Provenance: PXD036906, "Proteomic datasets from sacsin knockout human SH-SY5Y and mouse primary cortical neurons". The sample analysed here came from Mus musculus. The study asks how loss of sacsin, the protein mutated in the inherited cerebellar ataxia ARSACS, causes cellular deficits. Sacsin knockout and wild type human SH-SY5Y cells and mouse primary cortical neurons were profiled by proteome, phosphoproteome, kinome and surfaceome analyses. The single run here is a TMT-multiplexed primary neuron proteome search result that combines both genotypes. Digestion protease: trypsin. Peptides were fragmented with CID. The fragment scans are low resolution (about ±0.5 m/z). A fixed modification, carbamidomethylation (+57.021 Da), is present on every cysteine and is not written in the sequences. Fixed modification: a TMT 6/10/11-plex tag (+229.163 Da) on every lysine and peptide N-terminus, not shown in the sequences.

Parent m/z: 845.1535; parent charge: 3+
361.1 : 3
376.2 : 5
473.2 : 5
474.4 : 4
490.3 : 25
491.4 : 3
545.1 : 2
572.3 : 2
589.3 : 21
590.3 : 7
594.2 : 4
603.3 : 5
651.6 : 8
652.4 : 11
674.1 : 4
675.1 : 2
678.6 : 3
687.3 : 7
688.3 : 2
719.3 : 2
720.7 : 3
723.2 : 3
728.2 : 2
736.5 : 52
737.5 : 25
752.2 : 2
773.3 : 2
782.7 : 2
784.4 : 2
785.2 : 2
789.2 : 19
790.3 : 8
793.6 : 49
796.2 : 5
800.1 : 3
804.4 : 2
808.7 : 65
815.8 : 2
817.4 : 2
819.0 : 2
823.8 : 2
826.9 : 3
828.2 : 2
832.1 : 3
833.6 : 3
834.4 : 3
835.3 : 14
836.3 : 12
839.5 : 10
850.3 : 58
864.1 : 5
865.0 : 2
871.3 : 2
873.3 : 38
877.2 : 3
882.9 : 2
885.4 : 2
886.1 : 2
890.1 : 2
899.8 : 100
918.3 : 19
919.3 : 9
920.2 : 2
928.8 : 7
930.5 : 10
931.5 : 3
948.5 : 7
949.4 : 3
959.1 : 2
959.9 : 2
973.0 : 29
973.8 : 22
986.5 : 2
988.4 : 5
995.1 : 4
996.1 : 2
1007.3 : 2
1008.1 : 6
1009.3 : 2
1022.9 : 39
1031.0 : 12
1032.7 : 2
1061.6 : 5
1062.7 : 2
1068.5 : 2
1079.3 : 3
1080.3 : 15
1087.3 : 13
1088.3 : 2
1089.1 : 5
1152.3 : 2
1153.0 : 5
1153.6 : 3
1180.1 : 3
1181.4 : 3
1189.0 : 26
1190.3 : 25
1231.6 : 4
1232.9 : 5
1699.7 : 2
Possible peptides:
  MLAEDELRDAVLLVFVNK (very strong, 99%)
Modified residues: only the fixed ones
Calculated monoisotopic mass: 2532.4391 Da
Precursor error: -0.2 ppm
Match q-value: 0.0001
From protein: ADP-ribosylation factor 2 (Arf2, Q8BSL7)
Taxon: Mus musculus
Fragment matches:
376.2,y1
490.3,y2
589.3,y3
736.5,y4
835.3,y5
948.5,y6
1061.6,y7
1231.6,y9
808.7,y12^2+
873.3,y13^2+
930.5,y14^2+
995.1,y15^2+
1031.0,y16^2+
1087.3,y17^2+
361.1,b1
545.1,b3
789.2,b5
918.3,b6
594.2,b8^2+
651.6,b9^2+
793.6,b12^2+
850.3,b13^2+
899.8,b14^2+
973.0,b15^2+
1022.9,b16^2+
473.2,y2-17
817.4,y5-18
491.4,y2 13C
590.3,y3 13C
737.5,y4 13C
790.3,b5 13C
919.3,b6 13C
949.4,y6 13C
1062.7,y7 13C